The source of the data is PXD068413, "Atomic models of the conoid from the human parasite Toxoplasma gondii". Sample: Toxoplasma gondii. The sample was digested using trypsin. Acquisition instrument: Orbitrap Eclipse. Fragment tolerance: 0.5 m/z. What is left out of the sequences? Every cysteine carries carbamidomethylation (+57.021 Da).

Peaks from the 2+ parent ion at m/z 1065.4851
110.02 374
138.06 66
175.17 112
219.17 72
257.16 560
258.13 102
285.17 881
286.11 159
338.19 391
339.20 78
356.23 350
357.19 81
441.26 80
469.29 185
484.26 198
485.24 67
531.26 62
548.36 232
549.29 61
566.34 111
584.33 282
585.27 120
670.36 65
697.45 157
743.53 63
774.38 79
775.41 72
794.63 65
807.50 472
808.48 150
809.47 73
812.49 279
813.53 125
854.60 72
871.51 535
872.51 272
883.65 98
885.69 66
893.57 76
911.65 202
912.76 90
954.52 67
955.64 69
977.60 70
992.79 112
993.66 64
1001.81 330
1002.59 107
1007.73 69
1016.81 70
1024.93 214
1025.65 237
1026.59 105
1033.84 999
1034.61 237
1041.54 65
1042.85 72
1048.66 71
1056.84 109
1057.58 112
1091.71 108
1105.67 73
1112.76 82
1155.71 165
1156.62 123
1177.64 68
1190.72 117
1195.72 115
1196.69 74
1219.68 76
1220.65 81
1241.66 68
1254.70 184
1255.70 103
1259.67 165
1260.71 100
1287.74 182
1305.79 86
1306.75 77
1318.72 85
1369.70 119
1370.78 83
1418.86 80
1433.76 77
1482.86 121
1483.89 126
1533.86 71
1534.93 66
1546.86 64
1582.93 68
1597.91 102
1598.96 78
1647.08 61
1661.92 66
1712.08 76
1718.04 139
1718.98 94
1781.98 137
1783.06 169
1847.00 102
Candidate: HFALDLDVNSM[+15.9949]PPEPM[+15.9949]ER
Chance of being right: 99%
Mods: oxidation on M11 and oxidation on M16 | Molecular formula: C91H140N24O31S2 | Error: -0.1 ppm | Explained intensity: 46% | Bond coverage: 13 of 17 | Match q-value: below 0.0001 | From protein: Cytochrome p450 superfamily protein (TGME49_315770, S8EQL7) | Protein's organism: Toxoplasma gondii | Precursor neutral mass: 2128.956 Da | Stretches of unproven order: H1-F2, P13-E14, P15-E17
Peak assignments:
175.17,y1
257.16,a2
285.17,b2
338.19,b3-18
356.23,b3
357.19,b3 M+1
441.26,a4
469.29,b4
531.26,y4-17
548.36,y4
549.29,y4 M+1
566.34,b5-18
584.33,b5
585.27,b5 M+1
697.45,b6
774.38,y6
812.49,b7
813.53,b7 M+1
854.60,y7-17
871.51,y7
872.51,y7 M+1
883.65,a8
893.57,b8-18
911.65,b8
912.76,b8 M+1
1007.73,b9-18
1025.65,b9
1026.59,b9 M+1
1056.84,prec-18^2+
1105.67,y9
1112.76,b10
1219.68,y10
1241.66,b11-18
1259.67,b11
1260.71,b11 M+1
1318.72,y11
1433.76,y12
1546.86,y13
1582.93,b14